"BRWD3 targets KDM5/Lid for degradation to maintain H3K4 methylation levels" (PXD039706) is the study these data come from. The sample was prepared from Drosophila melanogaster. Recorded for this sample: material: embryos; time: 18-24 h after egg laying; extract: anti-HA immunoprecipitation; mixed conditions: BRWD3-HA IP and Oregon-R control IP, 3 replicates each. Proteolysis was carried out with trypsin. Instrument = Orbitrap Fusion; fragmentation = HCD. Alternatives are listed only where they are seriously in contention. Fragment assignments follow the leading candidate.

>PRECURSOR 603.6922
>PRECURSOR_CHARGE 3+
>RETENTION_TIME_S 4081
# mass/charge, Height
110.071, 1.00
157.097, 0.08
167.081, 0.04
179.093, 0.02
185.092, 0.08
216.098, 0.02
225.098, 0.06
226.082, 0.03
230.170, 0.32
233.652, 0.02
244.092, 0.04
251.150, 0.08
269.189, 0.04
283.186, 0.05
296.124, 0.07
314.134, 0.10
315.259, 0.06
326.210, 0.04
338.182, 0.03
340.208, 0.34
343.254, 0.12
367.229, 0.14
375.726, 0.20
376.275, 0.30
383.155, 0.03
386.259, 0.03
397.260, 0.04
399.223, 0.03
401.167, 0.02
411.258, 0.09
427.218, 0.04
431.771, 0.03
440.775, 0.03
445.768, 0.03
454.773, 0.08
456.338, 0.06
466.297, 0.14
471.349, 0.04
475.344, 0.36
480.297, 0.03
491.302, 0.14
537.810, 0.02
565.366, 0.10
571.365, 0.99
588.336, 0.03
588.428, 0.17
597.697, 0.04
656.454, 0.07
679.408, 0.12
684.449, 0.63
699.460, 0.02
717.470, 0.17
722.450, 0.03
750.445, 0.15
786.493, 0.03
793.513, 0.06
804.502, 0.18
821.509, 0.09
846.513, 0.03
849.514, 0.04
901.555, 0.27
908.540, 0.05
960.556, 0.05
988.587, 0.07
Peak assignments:
- 110.07: immonium H
- 230.17: cleaved tag
- 233.65: b(2)++
- 283.19: b(3)++
- 340.21: b(4)++
- 367.23: b(1)
- 375.73: b(5)++
- 466.30: b(2)
- 491.30: y(2)
- 565.37: b(3)
- 679.41: b(4)
- 699.46: y(4)-H2O
- 717.47: y(4)
- 722.45: a(5)
- 750.45: b(5)
- 846.51: y(5)
- 849.51: b(6)
- 960.56: y(6)
Candidate sequences:
#1 [TMT6plex]-HVVNAVNEILK[TMT6plex]D - 0.99
Mods: a TMT 6/10/11-plex tag on the N-terminus and a TMT 6/10/11-plex tag on K11 | Molecular formula: C75[13C]8H139N19[15N]2O23 | Calculated monoisotopic mass: 1808.0562 Da | Precursor error: -0.8 ppm | Intensity explained: 39% | Backbone bonds with an ion: 9 of 11 | Protein: transketolase (Tkt, Q9VHN7) | Position in protein: 615-626 | Order not shown by the fragments: K11-D12